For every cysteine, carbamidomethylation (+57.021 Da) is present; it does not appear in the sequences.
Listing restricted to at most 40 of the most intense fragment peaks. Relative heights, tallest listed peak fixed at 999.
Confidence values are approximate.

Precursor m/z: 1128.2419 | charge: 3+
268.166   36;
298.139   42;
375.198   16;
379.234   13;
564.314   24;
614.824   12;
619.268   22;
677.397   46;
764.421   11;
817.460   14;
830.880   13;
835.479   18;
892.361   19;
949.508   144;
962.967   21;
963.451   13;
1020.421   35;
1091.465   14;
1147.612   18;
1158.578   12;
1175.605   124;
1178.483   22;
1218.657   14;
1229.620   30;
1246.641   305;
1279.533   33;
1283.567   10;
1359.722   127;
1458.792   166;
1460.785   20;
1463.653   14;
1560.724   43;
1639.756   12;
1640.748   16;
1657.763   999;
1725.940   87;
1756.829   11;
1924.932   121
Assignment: LAEHLISANPEAIVPAVPPALTSAGAGTDEDEAR
Assignment confidence: near certain, 99%
PTMs: none
Formula: C146H236N40O52
Error: -0.4 ppm
Share of listed intensity explained: 97%
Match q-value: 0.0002
Protein match: Vacuolar protein sorting-associated protein 17 (SMACR_07366, A0A8S8ZS11)
Position in protein: 230-263
Species: Sordaria macrospora
Measured neutral mass: 3381.704 Da
Order not shown by the fragments: L1-L5, A8-N9, P10-E11, P15-A16, A20-L21, G25-A26, G27-D29, E30-D31, E32-R34
Annotation:
int VPA	268.166
int PEA	298.139
y3	375.198
int PPAL	379.234
b5	564.314
b12-H2O^2	614.824
y5	619.268
b6	677.397
b7	764.421
b8-H2O	817.460
y8	892.361
b9	949.508
y20^2	962.967
y10	1020.421
y11	1091.465
a11	1147.612
b11-NH3	1158.578
b11	1175.605
y12	1178.483
b12-NH3	1229.620
b12	1246.641
y13	1279.533
b13	1359.722
b14	1458.792
y15	1463.653
y16	1560.724
y17-H2O	1639.756
y17-NH3	1640.748
y17	1657.763
b17	1725.940
y18	1756.829
y20	1924.932

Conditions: The sample comes from Sordaria macrospora. The sample: material: mycelium; medium: biomalt maize medium (BMM), liquid; time: 3 days growth; extract: anti-TagRFP-T pulldown, in-gel tryptic digest. Enzyme used for proteolysis: trypsin. The peptides were measured on Q Exactive HF. Multiply charged fragments may be listed at their singly charged m/z, since the data were charge-deconvoluted.